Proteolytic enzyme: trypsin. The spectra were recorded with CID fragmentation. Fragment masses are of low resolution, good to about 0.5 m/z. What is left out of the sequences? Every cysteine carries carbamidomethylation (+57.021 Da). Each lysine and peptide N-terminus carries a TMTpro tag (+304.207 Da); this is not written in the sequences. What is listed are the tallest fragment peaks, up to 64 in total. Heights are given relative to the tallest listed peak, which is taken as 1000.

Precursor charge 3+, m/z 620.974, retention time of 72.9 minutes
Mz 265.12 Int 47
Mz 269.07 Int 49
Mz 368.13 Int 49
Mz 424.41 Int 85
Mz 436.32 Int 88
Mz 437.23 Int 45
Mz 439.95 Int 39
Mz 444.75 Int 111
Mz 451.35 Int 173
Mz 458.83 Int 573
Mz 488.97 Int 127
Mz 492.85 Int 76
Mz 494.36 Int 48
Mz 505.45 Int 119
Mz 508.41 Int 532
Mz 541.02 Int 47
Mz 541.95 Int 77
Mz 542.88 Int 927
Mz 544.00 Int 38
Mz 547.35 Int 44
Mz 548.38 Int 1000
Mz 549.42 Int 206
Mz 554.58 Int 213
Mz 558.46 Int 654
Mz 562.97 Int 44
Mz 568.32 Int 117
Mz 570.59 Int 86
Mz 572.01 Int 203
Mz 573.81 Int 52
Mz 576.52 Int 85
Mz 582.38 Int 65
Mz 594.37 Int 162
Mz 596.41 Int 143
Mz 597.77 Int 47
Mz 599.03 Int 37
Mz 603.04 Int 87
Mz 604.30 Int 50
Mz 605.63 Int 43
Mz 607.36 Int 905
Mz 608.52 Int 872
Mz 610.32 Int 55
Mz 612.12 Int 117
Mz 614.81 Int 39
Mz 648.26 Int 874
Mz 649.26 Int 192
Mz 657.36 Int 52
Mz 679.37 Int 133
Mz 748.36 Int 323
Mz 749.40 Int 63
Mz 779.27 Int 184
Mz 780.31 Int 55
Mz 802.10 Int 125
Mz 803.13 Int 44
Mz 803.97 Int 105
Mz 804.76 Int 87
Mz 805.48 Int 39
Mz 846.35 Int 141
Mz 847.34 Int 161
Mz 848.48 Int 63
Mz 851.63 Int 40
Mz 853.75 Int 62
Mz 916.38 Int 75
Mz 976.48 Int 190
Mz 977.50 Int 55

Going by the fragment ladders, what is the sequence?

Precursor m/z = 620.974, charge = 3+, neutral mass = 1859.900 Da.

Here is the y series, read from the C-terminus and starting from water plus a proton (19.018):
y1 451.35: +432.33 = K(+304.21)
y2 548.38: +97.03 = P
y3 679.37: +130.99 = M
y 846.35: +166.98 = an unresolved gap
Step from the last y ion to MH+: 1014.56 = an unresolved gap

b series, N-terminal end first, starting from the mass of a proton (1.007):
b1 436.32: +435.31 = M with the terminal +304.21
b3 648.26: +211.94 = a mass that would fit D + P, or L/I + V
b4 779.27: +131.01 = M
b5 916.38: +137.11 = H

The complement of y 846.35 lies 99.18 from b 916.38: V

These singly charged ions give only part of the sequence: M<211.94>MHV<166.98>MPK.

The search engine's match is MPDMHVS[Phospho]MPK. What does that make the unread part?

211.94 = PD (calculated 212.080)
166.98 = S[Phospho] (calculated 166.998)
Whole peptide: calculated 1859.899 Da, measured 1859.900.

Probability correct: 99%
Annotation: 451.35: y1, 548.38: y2, 679.37: y3, 846.35: y4, 541.95: y6 2+, 607.36: y7 2+, 436.32: b1, 648.26: b3, 779.27: b4, 916.38: b5, 458.83: b5 2+, 508.41: b6 2+, 748.36: y4-H3PO4, 424.41: y5-H3PO4 2+, 492.85: y6-H3PO4 2+, 558.46: y7-H3PO4 2+, 542.88: b7-H3PO4 2+, 549.42: y2 M+1, 649.26: b3 M+1, 749.40: y4-H3PO4 M+1, 780.31: b4 M+1